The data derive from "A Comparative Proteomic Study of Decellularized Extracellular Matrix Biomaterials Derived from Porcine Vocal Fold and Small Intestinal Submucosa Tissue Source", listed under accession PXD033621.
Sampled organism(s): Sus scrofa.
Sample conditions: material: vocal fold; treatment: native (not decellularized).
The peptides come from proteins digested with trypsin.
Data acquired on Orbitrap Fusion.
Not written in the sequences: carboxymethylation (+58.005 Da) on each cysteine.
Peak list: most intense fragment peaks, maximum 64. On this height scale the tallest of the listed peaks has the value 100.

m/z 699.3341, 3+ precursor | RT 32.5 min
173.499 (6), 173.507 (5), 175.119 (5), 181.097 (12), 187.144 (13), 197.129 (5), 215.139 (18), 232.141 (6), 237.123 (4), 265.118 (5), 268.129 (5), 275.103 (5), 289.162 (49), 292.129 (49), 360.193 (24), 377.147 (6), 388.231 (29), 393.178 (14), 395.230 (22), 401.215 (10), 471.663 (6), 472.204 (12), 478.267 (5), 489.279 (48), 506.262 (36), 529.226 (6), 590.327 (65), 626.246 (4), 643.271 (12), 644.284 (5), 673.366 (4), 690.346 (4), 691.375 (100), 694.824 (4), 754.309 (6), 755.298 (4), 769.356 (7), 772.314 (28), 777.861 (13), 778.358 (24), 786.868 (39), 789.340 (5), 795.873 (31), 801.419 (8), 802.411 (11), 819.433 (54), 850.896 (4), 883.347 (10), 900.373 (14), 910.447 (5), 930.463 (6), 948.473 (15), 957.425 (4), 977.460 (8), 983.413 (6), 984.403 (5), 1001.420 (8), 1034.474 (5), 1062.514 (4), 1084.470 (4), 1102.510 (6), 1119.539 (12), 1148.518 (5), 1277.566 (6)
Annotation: y1 at 175.119 | y2 at 232.141 | y3 at 289.162 | y4 at 388.231 | y5 at 489.279 | y6 at 590.327 | y7 at 691.375 | y8 at 819.433 | y9 at 948.473 | y10 at 1062.514 | y11 at 1119.539 | y16²⁺ at 795.873 | b2 at 215.139 | b4 at 506.262 | b6 at 690.346 | b9 at 977.460 | b10 at 1034.474 | b11 at 1148.518 | b12 at 1277.566 | y7-H2O at 673.366 | y8-H2O at 801.419 | y8-NH3 at 802.411 | y8-H2O²⁺ at 401.215 | y9-H2O at 930.463 | y11-NH3 at 1102.510 | y14-H2O²⁺ at 694.824 | y16-H2O²⁺ at 786.868 | y17-H2O²⁺ at 850.896 | b2-H2O at 197.129 | b3-H2O at 360.193 | a2 at 187.144 | a4 at 478.267 | TY-CO internal at 237.123 | TY internal at 265.118 | YQ internal at 292.129 | TYQ internal at 393.178 | PSTGE internal at 472.204 | PSTGEG internal at 529.226
Rank 1: ITYQPSTGEGNEQTTTVGGR [almost certain, 99%]
Elemental formula: C86H138N26O35 | Calculated monoisotopic mass: 2094.9818 Da | Explained intensity: 76% | Bond coverage: 14 of 19 | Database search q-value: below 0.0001 | Neutral mass: 2094.980 Da